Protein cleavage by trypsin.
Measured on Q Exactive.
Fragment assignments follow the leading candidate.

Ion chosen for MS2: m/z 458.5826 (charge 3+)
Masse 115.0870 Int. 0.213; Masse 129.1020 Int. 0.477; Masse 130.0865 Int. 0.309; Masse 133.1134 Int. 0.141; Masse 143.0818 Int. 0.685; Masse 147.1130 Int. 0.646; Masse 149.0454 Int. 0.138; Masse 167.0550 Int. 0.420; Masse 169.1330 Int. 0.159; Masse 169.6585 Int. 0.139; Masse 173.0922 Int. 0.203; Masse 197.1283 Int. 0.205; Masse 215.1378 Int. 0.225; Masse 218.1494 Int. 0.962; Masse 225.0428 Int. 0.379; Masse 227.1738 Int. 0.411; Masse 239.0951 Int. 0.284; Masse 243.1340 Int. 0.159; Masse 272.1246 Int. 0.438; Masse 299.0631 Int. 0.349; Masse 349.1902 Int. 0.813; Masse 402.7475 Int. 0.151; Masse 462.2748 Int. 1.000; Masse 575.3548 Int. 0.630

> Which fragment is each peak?
462.2748: y4; 218.1494: y2; 349.1902: y3; 143.0818: b2; 147.1130: y1; 575.3548: y5; 129.1020: y1-H2O; 272.1246: b3; 227.1738: IL internal; 130.0865: y1-NH3; 215.1378: EI-CO internal; 115.0870: a2; 243.1340: EI internal

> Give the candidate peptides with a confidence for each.
1) AAEIEADVILMAK [high, 99%]

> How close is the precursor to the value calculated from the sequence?
Referenced to the computed m/z of 458.5830, the error is -0.9 ppm.